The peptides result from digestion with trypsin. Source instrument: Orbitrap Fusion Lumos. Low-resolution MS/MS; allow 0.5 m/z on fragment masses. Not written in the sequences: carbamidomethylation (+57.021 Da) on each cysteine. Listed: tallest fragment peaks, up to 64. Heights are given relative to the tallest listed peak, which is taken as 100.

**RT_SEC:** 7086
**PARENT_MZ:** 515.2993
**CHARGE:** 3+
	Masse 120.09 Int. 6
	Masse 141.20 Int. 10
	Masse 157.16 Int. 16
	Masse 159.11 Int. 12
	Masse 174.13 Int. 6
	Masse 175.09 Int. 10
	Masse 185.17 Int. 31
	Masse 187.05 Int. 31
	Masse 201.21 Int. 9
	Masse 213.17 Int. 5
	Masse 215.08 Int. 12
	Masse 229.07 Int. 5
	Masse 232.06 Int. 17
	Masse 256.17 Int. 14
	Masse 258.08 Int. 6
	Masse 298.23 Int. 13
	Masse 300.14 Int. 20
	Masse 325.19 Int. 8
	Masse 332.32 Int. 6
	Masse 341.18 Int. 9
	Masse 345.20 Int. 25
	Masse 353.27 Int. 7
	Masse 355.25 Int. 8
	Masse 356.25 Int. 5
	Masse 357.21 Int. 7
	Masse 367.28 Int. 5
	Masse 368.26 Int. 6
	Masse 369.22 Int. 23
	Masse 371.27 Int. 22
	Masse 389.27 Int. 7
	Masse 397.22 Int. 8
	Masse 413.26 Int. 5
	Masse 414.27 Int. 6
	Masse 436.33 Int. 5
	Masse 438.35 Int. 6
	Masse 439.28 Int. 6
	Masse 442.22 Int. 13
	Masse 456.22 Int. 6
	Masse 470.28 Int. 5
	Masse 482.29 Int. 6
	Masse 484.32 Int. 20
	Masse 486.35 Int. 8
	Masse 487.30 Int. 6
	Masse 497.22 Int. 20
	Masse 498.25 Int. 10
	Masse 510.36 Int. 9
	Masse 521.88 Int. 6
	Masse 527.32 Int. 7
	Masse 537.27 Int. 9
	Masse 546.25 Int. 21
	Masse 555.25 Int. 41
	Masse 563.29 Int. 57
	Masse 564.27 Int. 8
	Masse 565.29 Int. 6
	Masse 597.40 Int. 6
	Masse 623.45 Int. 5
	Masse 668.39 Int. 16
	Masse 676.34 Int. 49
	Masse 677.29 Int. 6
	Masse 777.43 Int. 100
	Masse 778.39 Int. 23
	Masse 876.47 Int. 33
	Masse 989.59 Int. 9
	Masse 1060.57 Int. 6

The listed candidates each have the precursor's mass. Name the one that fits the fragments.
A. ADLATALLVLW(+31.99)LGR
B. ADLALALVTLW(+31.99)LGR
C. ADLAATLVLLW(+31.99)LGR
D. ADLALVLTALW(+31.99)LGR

The answer is B.

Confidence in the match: 0.90
Peak labels: y1 = 175.09, y2 = 232.06, y3 = 345.20, y4 = 563.29, y5 = 676.34, y6 = 777.43, y6++ = 389.27, y7 = 876.47, y8 = 989.59, y9 = 1060.57, b2 = 187.05, b3 = 300.14, b4 = 371.27, b5 = 484.32, b6 = 555.25, b7 = 668.39, y1-H2O = 157.16, y2-NH3 = 215.08, y4-NH3 = 546.25, y8-H2O++ = 486.35, y9-H2O++ = 521.88, b6-H2O = 537.27, b10-H2O++ = 482.29, a2 = 159.11, a5 = 456.22, a6 = 527.32, y4 isotope = 564.27, y5 isotope = 677.29, y6 isotope = 778.39